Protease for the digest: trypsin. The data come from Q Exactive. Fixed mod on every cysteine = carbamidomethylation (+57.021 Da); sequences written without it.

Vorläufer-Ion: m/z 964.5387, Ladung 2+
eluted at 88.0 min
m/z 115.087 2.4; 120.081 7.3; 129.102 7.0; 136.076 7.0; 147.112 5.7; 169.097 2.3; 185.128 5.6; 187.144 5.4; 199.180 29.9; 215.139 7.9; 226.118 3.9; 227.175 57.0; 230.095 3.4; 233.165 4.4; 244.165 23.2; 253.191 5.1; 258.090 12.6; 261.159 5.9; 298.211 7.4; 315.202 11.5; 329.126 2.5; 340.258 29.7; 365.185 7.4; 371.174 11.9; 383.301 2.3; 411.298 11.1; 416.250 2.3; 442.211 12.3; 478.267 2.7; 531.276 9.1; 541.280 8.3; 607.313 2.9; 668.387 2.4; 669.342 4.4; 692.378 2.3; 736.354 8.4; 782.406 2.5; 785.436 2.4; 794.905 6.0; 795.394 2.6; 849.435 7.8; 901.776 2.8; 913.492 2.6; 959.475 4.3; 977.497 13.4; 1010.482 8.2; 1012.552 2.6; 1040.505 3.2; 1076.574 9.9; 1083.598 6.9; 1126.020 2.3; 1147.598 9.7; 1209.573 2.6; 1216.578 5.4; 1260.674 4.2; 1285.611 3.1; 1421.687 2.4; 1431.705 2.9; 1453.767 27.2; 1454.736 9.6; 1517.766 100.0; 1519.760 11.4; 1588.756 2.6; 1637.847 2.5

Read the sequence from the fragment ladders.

The 2+ precursor at m/z 964.5387 corresponds to a neutral mass of 1927.063 Da.

y-ion series, C-terminus onward, starting at 19.018 (water plus a proton):
y1 147.112: +128.094 = K
y3 365.185: +218.073 = possibly A + M(+15.99), or M + S (order not shown)
y4 478.267: +113.082 = L/I
y5 607.313: +129.046 = E
y6 736.354: +129.041 = E
y7 849.435: +113.081 = L/I
y8 977.497: +128.062 = Q
y9 1076.574: +99.077 = V
y10 1147.598: +71.024 = A
y11 1260.674: +113.076 = L/I
y13 1517.766: +257.092 = possibly C(+57.02) + P, or E + Q (order not shown)
End of the y ladder to MH+: 410.30 = a gap (residues unknown)

b series from the N-terminal end, starting value H+ (1.007):
b2 227.175: +226.168 = maybe L/I + L/I
b3 340.258: +113.083 = L/I
b4 411.298: +71.040 = A
b6 668.387: +257.089 = possibly C(+57.02) + P, or E + Q (order not shown)

From these steps alone: {226.168}LA{257.089}LAVQLEEL{218.073}K. Leu and Ile weigh the same, so both are written L.

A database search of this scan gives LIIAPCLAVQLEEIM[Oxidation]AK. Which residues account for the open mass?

LI accounts for the 226.168 gap (calc. 226.168).
PC[Carbamidomethyl] accounts for the 257.089 gap (calc. 257.083).
M[Oxidation]A accounts for the 218.073 gap (calc. 218.073).
Peptide mass: 1927.052 Da (calculated).

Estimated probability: 90%
Assigned peaks:
  147.112 y1 +K
  365.185 y3 +M[Oxidation]A
  478.267 y4 +I
  607.313 y5 +E
  736.354 y6 +E
  849.435 y7 +L
  977.497 y8 +Q
  1076.574 y9 +V
  1147.598 y10 +A
  1260.674 y11 +L
  1517.766 y13 +PC
  794.905 y14^2 +A
  227.175 b2 +LI
  340.258 b3 +I
  411.298 b4 +A
  668.387 b6 +PC
  129.102 y1-H2O
  785.436 y7-CH4SO
  913.492 y8-CH4SO
  959.475 y8-H2O
  1083.598 y10-CH4SO
  1453.767 y13-CH4SO
  199.180 a2
  383.301 a4
  169.097 internal-AP
  185.128 internal-IA
  230.095 internal-PC-CO
  258.090 internal-PC
  298.211 internal-IIA
  329.126 internal-APC
  371.174 internal-PCL
  442.211 internal-IAPC
  541.280 internal-PCLAV
  669.342 internal-PCLAVQ